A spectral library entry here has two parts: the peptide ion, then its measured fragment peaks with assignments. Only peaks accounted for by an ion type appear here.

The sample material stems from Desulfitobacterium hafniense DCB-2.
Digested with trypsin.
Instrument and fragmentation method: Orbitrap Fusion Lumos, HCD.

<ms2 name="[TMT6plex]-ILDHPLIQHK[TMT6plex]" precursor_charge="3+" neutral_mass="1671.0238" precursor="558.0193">
<masses>110.07 183.15 211.15 230.17 235.12 242.15 253.09 257.17 312.69 315.26 324.23 343.26 354.72 376.28 377.75 403.24 452.29 456.34 459.79 482.81 483.32 495.33 513.34 551.34 571.37 623.39 624.37 641.40 680.43 690.42 708.43 754.48 867.57 890.57 918.57 964.62 965.62</masses>
<heights>44.2 27.6 18.9 36.9 4.3 1.7 1.7 9.3 7.1 6.5 3.9 11.9 34.3 47.5 2.2 5.8 2.4 7.5 10.0 6.7 6.7 2.2 49.9 1.7 100.0 8.1 17.1 21.1 18.7 5.0 63.5 18.8 4.2 1.7 1.9 4.7 5.3</heights>
<annotation>"imm(H)" "int PL-CO" "int PL" "cleaved tag" "int HP" "int IQ" "int DH" "y2++" "y3-NH3++" "a1" "int PLI" "b1" "b4++" "y1" "y4++" "b5++" "int PLIQ" "b2" "b6++" "y6++" "y6++ M+1" "y2-H2O" "y2" "y7++" "b3" "y3-H2O" "y3-NH3" "y3" "a4" "b4-H2O" "b4" "y4" "y5" "a6" "b6" "y6" "y6 M+1"</annotation>
</ms2>
How sure: near certain

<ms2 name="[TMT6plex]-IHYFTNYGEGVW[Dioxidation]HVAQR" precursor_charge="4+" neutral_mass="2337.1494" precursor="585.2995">
<masses>102.06 110.07 120.08 136.08 158.09 175.12 187.07 200.10 209.14 216.10 230.17 237.14 240.66 244.09 250.12 278.12 286.15 303.18 305.68 315.26 322.19 343.26 356.14 357.19 374.22 395.73 437.25 452.32 473.29 480.32 492.76 494.27 503.27 548.27 610.34 615.38 643.38 790.45 811.39 828.41 927.48 984.50 1113.55 1170.57 1171.57 1333.64 1334.63</masses>
<heights>2.7 21.0 29.3 100.0 2.6 14.3 2.6 3.2 3.3 9.0 13.1 3.4 15.9 5.1 7.2 4.2 2.5 5.6 2.7 10.6 12.4 34.0 2.9 2.7 27.1 3.2 7.3 12.9 23.7 85.7 5.4 3.5 3.1 2.7 18.4 4.3 15.2 3.7 11.3 11.7 3.6 15.5 3.4 12.3 15.1 2.5 3.5</heights>
<annotation>"imm(E)" "imm(H)" "imm(F)" "imm(Y)" "y1-NH3" "y1" "int GE" "int AQ" "int HV-CO" "int TN" "cleaved tag" "int HV" "b2++" "int GEG" "int NY-CO" "int NY" "y2-NH3" "y2" "y5++" "a1" "b3++" "b1" "int W[Dioxidation]H" "y3-NH3" "y3" "b4++" "b5-H2O++" "a2" "y4" "b2" "y8++" "b6-H2O++" "b6++" "y9-H2O++" "y5" "a3" "b3" "b4" "y6-NH3" "y6" "y7" "y8" "y9" "y10" "y10 M+1" "y11" "y11 M+1"</annotation>
</ms2>
How sure: very likely